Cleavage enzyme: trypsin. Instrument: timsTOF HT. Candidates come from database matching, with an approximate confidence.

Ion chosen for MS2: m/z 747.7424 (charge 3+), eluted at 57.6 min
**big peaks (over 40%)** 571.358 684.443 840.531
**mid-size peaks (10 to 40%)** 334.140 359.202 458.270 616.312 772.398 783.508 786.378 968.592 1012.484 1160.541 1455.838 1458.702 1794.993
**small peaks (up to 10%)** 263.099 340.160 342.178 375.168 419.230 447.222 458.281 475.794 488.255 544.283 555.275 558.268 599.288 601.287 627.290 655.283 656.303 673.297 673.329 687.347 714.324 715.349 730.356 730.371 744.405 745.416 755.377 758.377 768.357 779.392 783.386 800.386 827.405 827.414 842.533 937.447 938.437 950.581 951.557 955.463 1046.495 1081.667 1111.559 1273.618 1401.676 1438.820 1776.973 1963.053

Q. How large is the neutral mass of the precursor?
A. 2240.205 Da. Working: subtract the proton mass 1.00728 from the m/z, then multiply by 3.

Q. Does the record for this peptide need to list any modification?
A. No, there is none to report.

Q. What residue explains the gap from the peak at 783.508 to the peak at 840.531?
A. For a gap of 57.023, the match is glycine (G), with residue mass 57.021.

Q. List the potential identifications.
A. AFDLPNGAPYNLQGVIIVPSR
Probability correct: 0.99
Lower-ranked matches: none

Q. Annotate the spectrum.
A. 334.140 [b3] | 340.160 [internal-PNGA] | 342.178 [y3-NH3] | 359.202 [y3] | 375.168 [internal-PYN] | 419.230 [a4] | 447.222 [b4] | 458.270 [y4] | 475.794 [y9-H2O²⁺] | 544.283 [b5] | 571.358 [y5] | 616.312 [internal-PYNLQ] | 673.329 [internal-PYNLQG] | 684.443 [y6] | 687.347 [a7] | 715.349 [b7] | 768.357 [b8-H2O] | 783.508 [y7] | 786.378 [b8] | 840.531 [y8] | 950.581 [y9-H2O] | 951.557 [y9-NH3] | 968.592 [y9] | 1046.495 [b10] | 1081.667 [y10] | 1160.541 [b11] | 1273.618 [b12] | 1401.676 [b13] | 1438.820 [y13-NH3] | 1455.838 [y13] | 1458.702 [b14] | 1776.973 [y17-H2O] | 1794.993 [y17] | 1963.053 [b19-NH3]

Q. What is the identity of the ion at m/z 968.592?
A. Ion: y9. m/z: 968.592. Corresponds to the last 9 residues (QGVIIVPSR), charge 1+.

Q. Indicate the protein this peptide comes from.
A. Uncharacterized protein (D1632_15750, A0A3M7LAF3), residues 197 to 217.

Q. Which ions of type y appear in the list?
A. y3, y4, y5, y6, y7, y8, y9, y10, y13 and y17.